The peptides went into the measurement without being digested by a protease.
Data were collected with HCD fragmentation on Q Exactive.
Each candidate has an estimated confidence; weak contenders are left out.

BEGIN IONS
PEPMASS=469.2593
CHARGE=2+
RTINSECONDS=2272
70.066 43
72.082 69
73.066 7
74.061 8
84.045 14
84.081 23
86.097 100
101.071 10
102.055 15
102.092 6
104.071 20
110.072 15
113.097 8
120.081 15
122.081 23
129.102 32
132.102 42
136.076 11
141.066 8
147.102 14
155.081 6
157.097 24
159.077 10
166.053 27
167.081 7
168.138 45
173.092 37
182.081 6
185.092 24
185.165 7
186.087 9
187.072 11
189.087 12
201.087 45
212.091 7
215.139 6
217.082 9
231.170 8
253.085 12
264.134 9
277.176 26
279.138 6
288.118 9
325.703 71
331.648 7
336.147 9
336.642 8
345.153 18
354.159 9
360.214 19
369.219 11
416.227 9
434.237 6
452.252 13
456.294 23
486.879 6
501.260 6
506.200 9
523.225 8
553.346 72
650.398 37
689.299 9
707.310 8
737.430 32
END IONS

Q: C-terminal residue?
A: Leucine or isoleucine, symbol L/I.

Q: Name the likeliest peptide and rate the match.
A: AESPPPARL - 0.99

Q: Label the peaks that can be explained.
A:
132.10 y1
456.29 y4
553.35 y5
277.18 y5^2
650.40 y6
325.70 y6^2
737.43 y7
369.22 y7^2
201.09 b2
288.12 b3
360.21 y7-H2O^2
173.09 a2
157.10 int SP-CO
167.08 int SP-H2O
185.09 int SP
189.09 int ES-CO
217.08 int ES
70.07 P immonium
84.05 E-H2O immonium
86.10 L/I immonium
102.06 E immonium

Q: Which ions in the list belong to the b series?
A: b2 and b3.